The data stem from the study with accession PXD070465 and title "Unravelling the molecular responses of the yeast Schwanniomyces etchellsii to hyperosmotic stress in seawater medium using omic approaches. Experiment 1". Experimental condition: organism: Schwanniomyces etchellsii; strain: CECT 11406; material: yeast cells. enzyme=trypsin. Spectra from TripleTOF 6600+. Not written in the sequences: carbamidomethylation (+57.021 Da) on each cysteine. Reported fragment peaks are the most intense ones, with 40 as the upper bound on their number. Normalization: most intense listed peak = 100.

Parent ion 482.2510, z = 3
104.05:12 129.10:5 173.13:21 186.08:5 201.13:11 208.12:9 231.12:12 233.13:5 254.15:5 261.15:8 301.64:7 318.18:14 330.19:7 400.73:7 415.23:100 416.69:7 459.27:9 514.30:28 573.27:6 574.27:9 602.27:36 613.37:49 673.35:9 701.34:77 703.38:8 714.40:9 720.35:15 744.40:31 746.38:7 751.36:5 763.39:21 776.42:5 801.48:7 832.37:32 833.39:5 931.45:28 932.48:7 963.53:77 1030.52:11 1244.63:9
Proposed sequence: RPTSCVMVVPGGGK, 99%
Mods: only the fixed ones
Chemical formula: C60H105N19O18S2
Error: -1.0 ppm
Observed mass: 1443.731 Da
Order not fixed by the main ion series: R1-C5, G12-K14
Ions assigned:
415.23: y5
701.34: b6
613.37: y7
602.27: b5
832.37: b7
744.40: y8
514.30: y6
931.45: b8
318.18: y4
104.05: imm(M)
231.12: internal VM
1030.52: b9
208.12: y5^2+
574.27: a5
261.15: y3
301.64: b5^2+
416.69: b7^2+
129.10: y1-H2O